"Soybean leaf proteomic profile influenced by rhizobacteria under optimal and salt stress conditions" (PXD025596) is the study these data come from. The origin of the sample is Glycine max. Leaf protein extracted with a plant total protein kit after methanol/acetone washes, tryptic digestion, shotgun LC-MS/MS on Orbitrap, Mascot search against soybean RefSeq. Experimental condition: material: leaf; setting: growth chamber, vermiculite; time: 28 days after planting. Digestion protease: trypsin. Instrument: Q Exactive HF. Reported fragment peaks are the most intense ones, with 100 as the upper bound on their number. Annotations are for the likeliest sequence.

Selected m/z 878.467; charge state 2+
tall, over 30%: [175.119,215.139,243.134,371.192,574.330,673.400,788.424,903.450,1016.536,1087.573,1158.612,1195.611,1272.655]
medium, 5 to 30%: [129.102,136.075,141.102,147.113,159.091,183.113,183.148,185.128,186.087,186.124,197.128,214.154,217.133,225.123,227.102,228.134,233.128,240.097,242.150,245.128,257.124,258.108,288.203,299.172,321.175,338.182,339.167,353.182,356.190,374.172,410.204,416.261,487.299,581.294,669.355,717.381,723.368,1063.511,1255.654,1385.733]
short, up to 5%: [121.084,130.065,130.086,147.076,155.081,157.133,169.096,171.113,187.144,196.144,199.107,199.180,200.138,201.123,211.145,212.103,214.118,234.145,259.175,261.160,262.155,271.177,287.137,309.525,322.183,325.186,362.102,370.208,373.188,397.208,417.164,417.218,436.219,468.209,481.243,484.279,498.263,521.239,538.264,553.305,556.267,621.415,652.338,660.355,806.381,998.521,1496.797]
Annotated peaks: 157.133 [int(AI-CO)] | 175.119 [y1] | 185.128 [int(AI)] | 186.087 [int(NA)] | 200.138 [int(LN-CO)] | 214.154 [int(QL-CO)] | 215.139 [a2] | 225.123 [b2-H2O] | 228.134 [int(LN)] | 240.097 [int(EQ-H2O)] | 242.150 [int(QL)] | 243.134 [b2] | 257.124 [int(NAA)] | 258.108 [int(EQ)] | 271.177 [y2-NH3] | 287.137 [int(SAQ)] | 288.203 [y2] | 299.172 [int(LNA)] | 353.182 [b3-H2O] | 356.190 [int(QLN)] | 370.208 [int(LNAA)] | 371.192 [b3] | 416.261 [y3] | 417.164 [int(DDVS)] | 484.279 [b4] | 487.299 [y4] | 574.330 [y5] | 581.294 [b5-NH3] | 669.355 [b6] | 673.400 [y6] | 723.368 [b7-NH3] | 788.424 [y7] | 903.450 [y8] | 998.521 [y9-H2O] | 1016.536 [y9] | 1087.573 [y10] | 1158.612 [y11] | 1272.655 [y12] | 1385.733 [y13]
Peptide call: IEQLNAAIDDVSAQLR
ID confidence: confident
Lower-ranked matches: nothing close
Calculated mass: 1754.9163 Da
Bonds covered: 14 of 15
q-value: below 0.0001
Measured neutral mass: 1754.919 Da